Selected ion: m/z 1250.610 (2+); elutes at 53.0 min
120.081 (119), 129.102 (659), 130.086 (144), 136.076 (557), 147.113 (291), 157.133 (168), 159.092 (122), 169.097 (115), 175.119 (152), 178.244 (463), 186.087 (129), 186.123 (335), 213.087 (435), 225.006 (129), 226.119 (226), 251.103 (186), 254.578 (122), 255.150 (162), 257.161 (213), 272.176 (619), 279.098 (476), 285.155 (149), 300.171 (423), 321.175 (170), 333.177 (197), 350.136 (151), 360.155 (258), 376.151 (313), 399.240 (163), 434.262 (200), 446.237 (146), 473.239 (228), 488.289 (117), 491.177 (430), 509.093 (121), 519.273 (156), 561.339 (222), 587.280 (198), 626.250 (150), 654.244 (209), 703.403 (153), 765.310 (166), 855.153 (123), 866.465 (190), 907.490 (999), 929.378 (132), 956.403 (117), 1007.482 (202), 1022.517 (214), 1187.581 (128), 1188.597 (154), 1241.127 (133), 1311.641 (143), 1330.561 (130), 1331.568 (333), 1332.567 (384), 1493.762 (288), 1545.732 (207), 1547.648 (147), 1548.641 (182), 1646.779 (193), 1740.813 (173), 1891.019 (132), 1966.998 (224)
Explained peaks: {"imm. F": 120.081, "y(1)-H2O": 129.102, "y(1)-NH3": 130.086, "imm. Y": 136.076, "y(1)": 147.113, "a(2)": 251.103, "internal-AGK": 257.161, "b(2)": 279.098, "y(3)": 321.175, "b(3)": 350.136, "internal-PFD": 360.155, "y(4)": 434.262, "internal-PFDL": 473.239, "internal-PQFVD": 587.280, "y(9)": 907.490, "b(9)": 1007.482, "y(10)": 1022.517, "y(14)": 1493.762}
Candidate: DYAGKPFDLPQFVDPATGFISSK, 90%
Modified residues: none | Molecular formula: C117H170N26O35 | Monoisotopic mass: 2499.2322 Da | Backbone bonds with an ion: 8 of 22 | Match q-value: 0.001 | Residues whose order the peaks leave open: D1-Y2, G4-L9, P10-V13, P15-F19
Probable co-eluting peptide: WIVAYGDNYTQSAYYLASVADK, 2+, precursor 1249.60. Ions: b(2) 300.171, y(3) 333.177, b(3) 399.240, y(7) 703.403, y(8) 866.465

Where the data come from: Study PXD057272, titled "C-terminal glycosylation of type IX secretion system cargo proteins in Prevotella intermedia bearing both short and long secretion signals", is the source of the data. The sample derives from Prevotella intermedia ATCC 25611 = DSM 20706. Sample conditions: strain: ATCC 25611; medium: brain-heart infusion and tryptic soy broth with hemin, vitamin K and cysteine; time: 24 h growth. Cleaved with trypsin. For these measurements the instrument was Orbitrap Fusion Lumos.